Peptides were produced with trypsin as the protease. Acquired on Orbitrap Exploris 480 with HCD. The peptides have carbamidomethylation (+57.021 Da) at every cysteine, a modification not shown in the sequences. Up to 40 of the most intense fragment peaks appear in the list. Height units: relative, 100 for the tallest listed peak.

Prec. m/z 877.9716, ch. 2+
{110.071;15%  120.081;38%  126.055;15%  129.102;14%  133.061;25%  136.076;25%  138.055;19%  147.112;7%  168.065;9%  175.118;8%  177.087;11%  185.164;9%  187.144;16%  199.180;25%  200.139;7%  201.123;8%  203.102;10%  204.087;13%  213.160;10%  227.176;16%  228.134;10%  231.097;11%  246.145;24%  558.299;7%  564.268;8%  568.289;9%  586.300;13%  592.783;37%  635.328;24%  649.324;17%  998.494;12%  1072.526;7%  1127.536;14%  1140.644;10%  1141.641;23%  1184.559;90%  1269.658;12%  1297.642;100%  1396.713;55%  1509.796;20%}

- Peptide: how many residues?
  A total of 16 residues.

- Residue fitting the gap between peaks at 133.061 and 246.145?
  A difference of 113.084 is observed; it matches leucine or isoleucine (L/I), residue mass 113.084.

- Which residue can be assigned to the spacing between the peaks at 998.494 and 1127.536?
  Subtraction gives 129.042, which matches the residue mass of glutamate (E) (129.043).

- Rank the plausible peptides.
  YALTHPDTVEGLVLIN, probability 99%

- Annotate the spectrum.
  H immonium = 110.071 | y1+ = 133.061 | Y immonium = 136.076 | internal-LV-CO = 185.164 | internal-LI-CO = 199.180 | internal-TV = 201.123 | internal-LV = 213.160 | internal-LI = 227.176 | y2-H2O+ = 228.134 | y2+ = 246.145 | b10++ = 564.268 | b5-H2O+ = 568.289 | b5+ = 586.300 | b11++ = 592.783 | b12++ = 649.324 | b9+ = 998.494 | b10+ = 1127.536 | b11+ = 1184.559 | b12+ = 1297.642 | b13+ = 1396.713 | b14+ = 1509.796

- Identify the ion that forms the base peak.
  The peak at m/z 1297.642 belongs to b12+, i.e. the first 12 residues (YALTHPDTVEGL), charge 1+.

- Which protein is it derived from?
  Protein NDRG2 (NDRG2, Q3ZBA8), residues 141 to 156.

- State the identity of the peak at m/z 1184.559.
  Ion: b11+. m/z: 1184.559. Corresponds to the first 11 residues (YALTHPDTVEG), charge 1+.